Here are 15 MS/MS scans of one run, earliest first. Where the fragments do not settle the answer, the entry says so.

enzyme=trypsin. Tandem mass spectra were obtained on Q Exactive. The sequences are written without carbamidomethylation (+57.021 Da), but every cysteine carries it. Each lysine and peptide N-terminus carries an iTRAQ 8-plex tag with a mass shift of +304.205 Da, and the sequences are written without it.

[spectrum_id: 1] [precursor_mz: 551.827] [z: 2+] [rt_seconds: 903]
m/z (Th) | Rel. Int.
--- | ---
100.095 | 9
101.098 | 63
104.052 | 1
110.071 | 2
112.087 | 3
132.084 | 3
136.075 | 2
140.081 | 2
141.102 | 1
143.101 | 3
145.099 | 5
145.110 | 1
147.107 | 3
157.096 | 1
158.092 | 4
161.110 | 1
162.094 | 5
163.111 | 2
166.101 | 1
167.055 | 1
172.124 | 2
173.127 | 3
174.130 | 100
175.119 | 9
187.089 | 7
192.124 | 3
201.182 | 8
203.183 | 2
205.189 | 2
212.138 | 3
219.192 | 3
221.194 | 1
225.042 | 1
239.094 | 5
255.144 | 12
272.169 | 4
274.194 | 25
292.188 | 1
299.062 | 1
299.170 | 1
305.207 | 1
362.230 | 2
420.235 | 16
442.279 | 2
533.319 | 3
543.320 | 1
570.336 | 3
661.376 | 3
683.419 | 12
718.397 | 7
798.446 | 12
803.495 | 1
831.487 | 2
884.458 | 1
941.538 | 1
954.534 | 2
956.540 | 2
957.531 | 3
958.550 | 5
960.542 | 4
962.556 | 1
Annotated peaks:
m/z 175.119: y1 +R
m/z 272.169: y2 +P
m/z 442.279: y4 +GL
m/z 570.336: y5 +Q
m/z 683.419: y6 +I
m/z 420.235: b1 +D
m/z 533.319: b2 +I
m/z 661.376: b3 +Q
m/z 718.397: b4 +G
m/z 831.487: b5 +L
m/z 158.092: y1-NH3
m/z 255.144: y2-NH3
m/z 543.320: precursor-NH3^2
m/z 299.170: internal-IQG
m/z 112.087: immonium R-NH3
Candidate sequences:
1. DIQGLPR (confidence 0.85)

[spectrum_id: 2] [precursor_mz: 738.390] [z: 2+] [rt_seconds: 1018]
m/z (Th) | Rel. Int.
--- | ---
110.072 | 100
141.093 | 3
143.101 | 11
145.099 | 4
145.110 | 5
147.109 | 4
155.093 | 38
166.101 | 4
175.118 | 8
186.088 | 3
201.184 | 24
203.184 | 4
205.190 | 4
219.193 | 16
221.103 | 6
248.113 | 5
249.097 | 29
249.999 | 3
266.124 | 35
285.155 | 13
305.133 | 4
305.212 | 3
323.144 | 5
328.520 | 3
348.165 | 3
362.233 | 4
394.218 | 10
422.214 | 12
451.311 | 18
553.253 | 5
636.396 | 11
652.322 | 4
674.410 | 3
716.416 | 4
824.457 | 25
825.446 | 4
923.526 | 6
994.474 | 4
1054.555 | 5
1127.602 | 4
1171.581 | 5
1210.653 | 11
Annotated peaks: no assignments
Candidate sequences: unassigned

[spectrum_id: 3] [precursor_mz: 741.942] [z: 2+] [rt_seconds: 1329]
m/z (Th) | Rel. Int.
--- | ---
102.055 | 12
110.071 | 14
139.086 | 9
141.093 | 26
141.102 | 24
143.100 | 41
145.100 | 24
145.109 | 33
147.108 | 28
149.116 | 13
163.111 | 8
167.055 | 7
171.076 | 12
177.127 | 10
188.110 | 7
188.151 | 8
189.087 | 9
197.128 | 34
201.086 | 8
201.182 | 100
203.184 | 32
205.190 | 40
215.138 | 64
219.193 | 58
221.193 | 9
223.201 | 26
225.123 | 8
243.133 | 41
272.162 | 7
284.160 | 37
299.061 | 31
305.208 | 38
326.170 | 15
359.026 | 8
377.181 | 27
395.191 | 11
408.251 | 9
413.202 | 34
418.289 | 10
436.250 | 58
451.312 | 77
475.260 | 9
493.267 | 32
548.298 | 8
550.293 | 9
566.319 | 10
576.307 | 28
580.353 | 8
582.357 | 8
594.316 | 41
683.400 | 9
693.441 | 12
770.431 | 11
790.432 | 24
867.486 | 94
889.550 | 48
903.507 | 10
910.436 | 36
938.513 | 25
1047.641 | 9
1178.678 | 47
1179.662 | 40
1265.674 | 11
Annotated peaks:
m/z 451.312: y1 +K
m/z 580.353: y2 +E
m/z 693.441: y3 +L
m/z 889.550: y5 +PV
m/z 1047.641: y7 +GT
m/z 436.250: b1 +M
m/z 493.267: b2 +G
m/z 594.316: b3 +T
m/z 790.432: b5 +PV
m/z 903.507: b6 +L
m/z 475.260: b2-H2O
m/z 576.307: b3-H2O
m/z 408.251: a1
m/z 566.319: a3
m/z 305.208: intact tag
Candidate sequences:
1. MGTPVLEK (confidence 0.70)

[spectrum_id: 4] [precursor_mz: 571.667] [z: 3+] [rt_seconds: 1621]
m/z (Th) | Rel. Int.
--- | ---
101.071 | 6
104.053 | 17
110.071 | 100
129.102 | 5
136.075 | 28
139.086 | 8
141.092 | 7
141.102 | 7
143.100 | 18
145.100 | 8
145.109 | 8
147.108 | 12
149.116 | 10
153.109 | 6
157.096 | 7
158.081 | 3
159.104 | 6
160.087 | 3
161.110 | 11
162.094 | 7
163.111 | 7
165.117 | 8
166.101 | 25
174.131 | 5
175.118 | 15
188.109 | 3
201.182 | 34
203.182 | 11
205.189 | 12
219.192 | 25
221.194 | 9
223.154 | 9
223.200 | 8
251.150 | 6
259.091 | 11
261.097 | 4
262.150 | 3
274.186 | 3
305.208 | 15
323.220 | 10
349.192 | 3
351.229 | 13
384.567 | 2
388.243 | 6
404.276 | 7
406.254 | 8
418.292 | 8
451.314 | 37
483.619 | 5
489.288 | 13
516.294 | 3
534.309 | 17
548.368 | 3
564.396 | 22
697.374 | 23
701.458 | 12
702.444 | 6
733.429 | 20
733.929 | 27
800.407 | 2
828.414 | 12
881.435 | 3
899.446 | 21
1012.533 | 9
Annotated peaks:
m/z 451.314: y1 +K
m/z 564.396: y2 +L
m/z 701.458: y3 +H
m/z 351.229: y3^2
m/z 406.254: b1 +T
m/z 534.309: b2 +Q
m/z 697.374: b3 +Y
m/z 828.414: b4 +M
m/z 899.446: b5 +A
m/z 1012.533: b6 +I
m/z 274.186: y2-NH3^2
m/z 516.294: b2-H2O
m/z 881.435: b5-H2O
m/z 223.154: internal-IH-CO
m/z 251.150: internal-IH
m/z 101.071: immonium Q
m/z 104.053: immonium M
m/z 110.071: immonium H
m/z 136.075: immonium Y
m/z 305.208: intact tag
Candidate sequences:
1. TQYMAIHLK (confidence 0.98)

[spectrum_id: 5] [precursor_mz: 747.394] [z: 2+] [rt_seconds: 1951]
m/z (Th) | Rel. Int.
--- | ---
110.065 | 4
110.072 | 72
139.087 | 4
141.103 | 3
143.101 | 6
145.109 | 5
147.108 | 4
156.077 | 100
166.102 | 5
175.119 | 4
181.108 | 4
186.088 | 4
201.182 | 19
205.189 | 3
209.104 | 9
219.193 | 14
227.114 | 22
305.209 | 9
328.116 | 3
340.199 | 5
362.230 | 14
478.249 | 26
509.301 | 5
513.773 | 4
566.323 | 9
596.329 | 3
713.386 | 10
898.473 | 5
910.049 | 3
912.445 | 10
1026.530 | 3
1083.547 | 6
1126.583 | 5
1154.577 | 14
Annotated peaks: no assignments
Candidate sequences: unidentified

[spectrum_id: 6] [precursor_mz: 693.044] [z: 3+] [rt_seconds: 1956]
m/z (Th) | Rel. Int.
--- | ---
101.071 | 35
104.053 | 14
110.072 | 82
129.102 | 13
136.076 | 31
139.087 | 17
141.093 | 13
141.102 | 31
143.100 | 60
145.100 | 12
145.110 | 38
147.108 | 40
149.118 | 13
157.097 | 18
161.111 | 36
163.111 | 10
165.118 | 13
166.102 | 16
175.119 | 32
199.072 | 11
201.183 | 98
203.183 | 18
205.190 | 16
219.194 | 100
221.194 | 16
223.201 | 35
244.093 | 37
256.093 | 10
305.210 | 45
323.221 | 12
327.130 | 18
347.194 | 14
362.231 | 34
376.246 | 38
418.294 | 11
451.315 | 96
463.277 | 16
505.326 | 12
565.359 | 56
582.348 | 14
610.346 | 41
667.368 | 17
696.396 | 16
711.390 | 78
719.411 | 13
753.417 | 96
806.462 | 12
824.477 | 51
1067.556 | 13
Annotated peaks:
m/z 451.315: y1 +K
m/z 565.359: y2 +N
m/z 696.396: y3 +M
m/z 753.417: y4 +G
m/z 362.231: b1 +G
m/z 463.277: b2 +T
m/z 610.346: b3 +F
m/z 711.390: b4 +T
m/z 824.477: b5 +I
m/z 1067.556: b7 +QD
m/z 806.462: b5-H2O
m/z 582.348: a3
m/z 101.071: immonium Q
m/z 104.053: immonium M
m/z 305.210: intact tag
Candidate sequences:
1. GTFTIQDTGVGMNK (confidence 0.99)

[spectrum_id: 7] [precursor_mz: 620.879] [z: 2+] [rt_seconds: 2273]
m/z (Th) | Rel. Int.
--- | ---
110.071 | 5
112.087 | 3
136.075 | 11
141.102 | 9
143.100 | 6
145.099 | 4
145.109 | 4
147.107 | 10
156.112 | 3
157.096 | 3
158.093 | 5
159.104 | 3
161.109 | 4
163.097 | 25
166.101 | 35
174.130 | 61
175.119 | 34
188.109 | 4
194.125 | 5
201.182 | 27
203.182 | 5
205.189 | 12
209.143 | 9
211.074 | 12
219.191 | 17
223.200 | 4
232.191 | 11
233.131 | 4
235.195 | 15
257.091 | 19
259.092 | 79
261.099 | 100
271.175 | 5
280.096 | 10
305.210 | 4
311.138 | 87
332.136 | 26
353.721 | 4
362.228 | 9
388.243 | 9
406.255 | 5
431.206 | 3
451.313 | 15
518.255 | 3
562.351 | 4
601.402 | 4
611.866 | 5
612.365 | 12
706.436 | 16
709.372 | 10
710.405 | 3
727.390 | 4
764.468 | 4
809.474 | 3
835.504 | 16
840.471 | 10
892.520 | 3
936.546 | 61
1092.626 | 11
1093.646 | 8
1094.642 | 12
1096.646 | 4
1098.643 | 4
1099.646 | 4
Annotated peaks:
m/z 175.119: y1 +R
m/z 601.402: y5
m/z 764.468: y6 +Y
m/z 835.504: y7 +A
m/z 406.255: b1 +T
m/z 727.390: b4 +AYS
m/z 840.471: b5 +L
m/z 158.093: y1-NH3
m/z 271.175: y2-NH3
m/z 709.372: b4-H2O
m/z 611.866: precursor-H2O^2
m/z 612.365: precursor-NH3^2
m/z 112.087: immonium R-NH3
m/z 136.075: immonium Y
m/z 305.210: intact tag
Candidate sequences:
1. TAYSLILR (confidence 0.90)

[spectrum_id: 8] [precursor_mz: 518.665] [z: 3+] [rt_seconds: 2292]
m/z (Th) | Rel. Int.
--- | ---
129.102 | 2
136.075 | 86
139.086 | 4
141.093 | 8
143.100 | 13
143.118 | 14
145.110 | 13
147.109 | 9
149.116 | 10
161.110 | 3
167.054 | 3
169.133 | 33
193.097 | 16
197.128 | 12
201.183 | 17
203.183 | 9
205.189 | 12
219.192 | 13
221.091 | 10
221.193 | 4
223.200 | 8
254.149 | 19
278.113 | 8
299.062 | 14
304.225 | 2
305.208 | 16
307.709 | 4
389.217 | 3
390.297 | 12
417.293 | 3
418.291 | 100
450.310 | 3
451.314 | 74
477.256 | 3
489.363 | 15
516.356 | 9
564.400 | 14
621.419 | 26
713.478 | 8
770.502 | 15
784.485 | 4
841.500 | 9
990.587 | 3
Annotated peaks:
m/z 451.314: y1 +K
m/z 564.400: y2 +I
m/z 621.419: y3 +G
m/z 784.485: y4 +Y
m/z 841.500: y5 +G
m/z 418.291: b1 +L
m/z 713.478: b4 +VPV
m/z 770.502: b5 +G
m/z 990.587: b7 +YG
m/z 390.297: a1
m/z 489.363: a2
m/z 169.133: internal-VP-CO
m/z 193.097: internal-GY-CO
m/z 197.128: internal-VP
m/z 221.091: internal-GY
m/z 254.149: internal-PVG
m/z 278.113: internal-GYG
m/z 136.075: immonium Y
m/z 305.208: intact tag
Candidate sequences:
1. LVPVGYGIK (confidence 0.90)

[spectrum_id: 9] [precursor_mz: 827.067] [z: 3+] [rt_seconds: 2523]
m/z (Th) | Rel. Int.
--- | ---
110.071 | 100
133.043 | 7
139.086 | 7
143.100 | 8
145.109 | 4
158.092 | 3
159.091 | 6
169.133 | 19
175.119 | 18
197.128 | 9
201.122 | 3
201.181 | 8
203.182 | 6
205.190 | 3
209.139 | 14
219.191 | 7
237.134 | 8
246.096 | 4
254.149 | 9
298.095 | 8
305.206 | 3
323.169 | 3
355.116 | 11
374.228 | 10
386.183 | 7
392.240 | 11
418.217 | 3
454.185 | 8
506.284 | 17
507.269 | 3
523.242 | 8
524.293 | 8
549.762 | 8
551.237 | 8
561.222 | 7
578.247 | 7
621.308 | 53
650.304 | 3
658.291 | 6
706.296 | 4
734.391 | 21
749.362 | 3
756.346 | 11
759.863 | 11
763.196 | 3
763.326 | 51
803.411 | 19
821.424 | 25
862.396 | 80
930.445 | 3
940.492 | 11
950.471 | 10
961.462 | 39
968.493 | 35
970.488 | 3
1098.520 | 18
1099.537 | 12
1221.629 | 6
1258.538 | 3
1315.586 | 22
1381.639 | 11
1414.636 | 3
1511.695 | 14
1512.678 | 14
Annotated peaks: no assignments
Candidate sequences: not identified

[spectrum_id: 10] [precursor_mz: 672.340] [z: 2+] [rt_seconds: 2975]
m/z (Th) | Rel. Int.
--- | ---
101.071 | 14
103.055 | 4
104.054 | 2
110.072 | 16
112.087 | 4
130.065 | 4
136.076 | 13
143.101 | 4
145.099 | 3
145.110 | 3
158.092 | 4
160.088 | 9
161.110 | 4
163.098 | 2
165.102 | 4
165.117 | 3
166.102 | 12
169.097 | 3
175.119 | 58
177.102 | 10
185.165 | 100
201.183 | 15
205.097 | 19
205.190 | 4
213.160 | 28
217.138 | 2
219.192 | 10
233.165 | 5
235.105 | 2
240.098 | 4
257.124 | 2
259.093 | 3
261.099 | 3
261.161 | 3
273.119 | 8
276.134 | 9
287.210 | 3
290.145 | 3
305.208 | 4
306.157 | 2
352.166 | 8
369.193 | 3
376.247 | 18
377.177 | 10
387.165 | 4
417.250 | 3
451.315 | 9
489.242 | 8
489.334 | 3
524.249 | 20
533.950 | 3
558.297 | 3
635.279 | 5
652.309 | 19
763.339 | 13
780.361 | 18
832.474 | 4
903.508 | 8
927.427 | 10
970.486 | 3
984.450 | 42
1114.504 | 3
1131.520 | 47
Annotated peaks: no assignments
Candidate sequences: unknown

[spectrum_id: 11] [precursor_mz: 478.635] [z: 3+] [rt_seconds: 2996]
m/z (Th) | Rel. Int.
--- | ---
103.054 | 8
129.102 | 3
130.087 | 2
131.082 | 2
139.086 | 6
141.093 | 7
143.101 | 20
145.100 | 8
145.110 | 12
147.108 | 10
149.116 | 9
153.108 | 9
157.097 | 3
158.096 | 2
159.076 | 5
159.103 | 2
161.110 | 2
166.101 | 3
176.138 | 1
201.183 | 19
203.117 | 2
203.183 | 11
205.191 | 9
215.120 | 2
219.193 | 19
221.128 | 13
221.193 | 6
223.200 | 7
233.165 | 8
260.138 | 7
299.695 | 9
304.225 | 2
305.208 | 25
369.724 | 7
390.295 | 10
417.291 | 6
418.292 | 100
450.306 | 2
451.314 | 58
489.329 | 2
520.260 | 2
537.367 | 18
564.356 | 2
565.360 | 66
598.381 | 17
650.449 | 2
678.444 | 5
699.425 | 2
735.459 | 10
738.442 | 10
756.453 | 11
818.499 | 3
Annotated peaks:
m/z 451.314: y1 +K
m/z 598.381: y2 +F
m/z 299.695: y2^2
m/z 699.425: y3 +T
m/z 756.453: y4 +G
m/z 418.292: b1 +I
m/z 565.360: b2 +F
m/z 678.444: b3 +I
m/z 735.459: b4 +G
m/z 738.442: y4-H2O
m/z 369.724: y4-H2O^2
m/z 818.499: b5-H2O
m/z 390.295: a1
m/z 537.367: a2
m/z 650.449: a3
m/z 131.082: internal-GT-CO
m/z 159.076: internal-GT
m/z 305.208: intact tag
Candidate sequences:
1. IFIGTFK (confidence 0.90)

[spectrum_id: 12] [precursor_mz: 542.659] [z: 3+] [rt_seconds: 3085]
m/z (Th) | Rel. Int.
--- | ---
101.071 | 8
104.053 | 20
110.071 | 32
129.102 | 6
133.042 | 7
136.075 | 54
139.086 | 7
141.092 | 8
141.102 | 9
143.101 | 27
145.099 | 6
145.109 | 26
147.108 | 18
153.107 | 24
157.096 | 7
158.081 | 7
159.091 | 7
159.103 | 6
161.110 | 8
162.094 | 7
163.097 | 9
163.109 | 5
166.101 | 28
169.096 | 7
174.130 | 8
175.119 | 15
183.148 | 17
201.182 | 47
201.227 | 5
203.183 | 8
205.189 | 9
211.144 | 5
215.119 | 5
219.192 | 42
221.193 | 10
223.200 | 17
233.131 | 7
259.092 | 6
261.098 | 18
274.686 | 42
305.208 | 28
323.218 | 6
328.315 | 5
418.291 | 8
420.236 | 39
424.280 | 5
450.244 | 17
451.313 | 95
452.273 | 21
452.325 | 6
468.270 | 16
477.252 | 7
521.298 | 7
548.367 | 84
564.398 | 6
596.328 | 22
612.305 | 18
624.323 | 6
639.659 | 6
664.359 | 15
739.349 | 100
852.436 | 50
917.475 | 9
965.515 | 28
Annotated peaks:
m/z 451.313: y1 +K
m/z 548.367: y2 +P
m/z 274.686: y2^2
m/z 420.236: b1 +D
m/z 477.252: b2 +G
m/z 624.323: b3 +F
m/z 739.349: b4 +D
m/z 852.436: b5 +I
m/z 965.515: b6 +L
m/z 596.328: a3
m/z 305.208: intact tag
Candidate sequences:
1. DGFDILLPK (confidence 0.95)

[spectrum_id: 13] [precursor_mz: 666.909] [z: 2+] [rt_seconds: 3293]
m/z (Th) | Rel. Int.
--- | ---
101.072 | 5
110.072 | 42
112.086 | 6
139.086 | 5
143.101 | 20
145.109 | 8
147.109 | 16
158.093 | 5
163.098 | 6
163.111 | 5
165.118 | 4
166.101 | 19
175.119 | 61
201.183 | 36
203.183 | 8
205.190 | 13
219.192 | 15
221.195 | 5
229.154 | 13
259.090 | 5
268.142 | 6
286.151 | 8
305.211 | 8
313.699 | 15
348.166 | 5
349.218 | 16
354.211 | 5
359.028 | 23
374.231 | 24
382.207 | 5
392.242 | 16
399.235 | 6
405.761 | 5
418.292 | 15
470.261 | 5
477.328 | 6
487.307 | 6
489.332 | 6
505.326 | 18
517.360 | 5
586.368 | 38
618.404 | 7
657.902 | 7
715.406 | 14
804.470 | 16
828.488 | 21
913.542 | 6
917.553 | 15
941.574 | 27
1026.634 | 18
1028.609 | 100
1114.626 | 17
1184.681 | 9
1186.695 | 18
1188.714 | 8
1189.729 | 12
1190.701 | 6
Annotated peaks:
m/z 175.119: y1 +R
m/z 586.368: y5
m/z 715.406: y6 +E
m/z 828.488: y7 +L
m/z 941.574: y8 +L
m/z 392.242: b1 +S
m/z 505.326: b2 +L
m/z 618.404: b3 +L
m/z 804.470: b5 +EG
m/z 917.553: b6 +L
m/z 158.093: y1-NH3
m/z 286.151: y2-NH3
m/z 399.235: y3-NH3
m/z 477.328: a2
m/z 657.902: precursor-H2O^2
m/z 101.072: immonium Q
m/z 112.086: immonium R-NH3
m/z 305.211: intact tag
Candidate sequences:
1. SLLEGLLQR (confidence 0.95)

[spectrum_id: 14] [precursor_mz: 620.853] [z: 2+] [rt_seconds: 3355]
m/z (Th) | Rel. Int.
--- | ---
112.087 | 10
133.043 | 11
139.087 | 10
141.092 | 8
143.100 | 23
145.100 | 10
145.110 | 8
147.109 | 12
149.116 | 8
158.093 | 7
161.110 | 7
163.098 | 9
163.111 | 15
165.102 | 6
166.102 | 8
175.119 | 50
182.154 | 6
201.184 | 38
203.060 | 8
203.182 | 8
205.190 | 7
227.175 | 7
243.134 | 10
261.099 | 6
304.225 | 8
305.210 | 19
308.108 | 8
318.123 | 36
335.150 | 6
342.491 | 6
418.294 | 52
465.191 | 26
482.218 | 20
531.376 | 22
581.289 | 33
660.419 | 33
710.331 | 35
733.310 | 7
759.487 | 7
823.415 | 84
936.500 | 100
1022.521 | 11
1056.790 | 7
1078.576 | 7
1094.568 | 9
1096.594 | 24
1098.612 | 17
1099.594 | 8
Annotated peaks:
m/z 175.119: y1 +R
m/z 335.150: y2 +C
m/z 482.218: y3 +F
m/z 581.289: y4 +V
m/z 710.331: y5 +E
m/z 823.415: y6 +L
m/z 418.294: b1 +I
m/z 531.376: b2 +L
m/z 660.419: b3 +E
m/z 759.487: b4 +V
m/z 158.093: y1-NH3
m/z 318.123: y2-NH3
m/z 465.191: y3-NH3
m/z 243.134: internal-LE
m/z 308.108: internal-FC
m/z 112.087: immonium R-NH3
m/z 133.043: immonium C(cam)
m/z 305.210: intact tag
Candidate sequences:
1. ILEVFCR (confidence 0.85)

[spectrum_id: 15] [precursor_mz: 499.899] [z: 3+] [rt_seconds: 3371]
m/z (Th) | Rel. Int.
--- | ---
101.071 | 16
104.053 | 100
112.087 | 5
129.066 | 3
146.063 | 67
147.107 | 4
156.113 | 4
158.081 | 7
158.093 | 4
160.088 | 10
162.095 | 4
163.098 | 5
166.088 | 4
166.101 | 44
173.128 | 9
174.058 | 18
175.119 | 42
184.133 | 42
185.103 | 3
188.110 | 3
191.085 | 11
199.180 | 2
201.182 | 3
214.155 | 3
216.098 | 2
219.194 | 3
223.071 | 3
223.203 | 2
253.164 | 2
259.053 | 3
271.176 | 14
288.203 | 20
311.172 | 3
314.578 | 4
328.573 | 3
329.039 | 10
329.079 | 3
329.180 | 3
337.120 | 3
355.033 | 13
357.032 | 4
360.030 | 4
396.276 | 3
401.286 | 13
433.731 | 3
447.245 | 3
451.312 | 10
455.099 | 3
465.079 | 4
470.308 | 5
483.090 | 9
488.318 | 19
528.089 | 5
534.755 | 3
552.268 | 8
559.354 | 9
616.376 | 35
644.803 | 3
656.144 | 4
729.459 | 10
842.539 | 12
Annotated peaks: no assignments
Candidate sequences: none found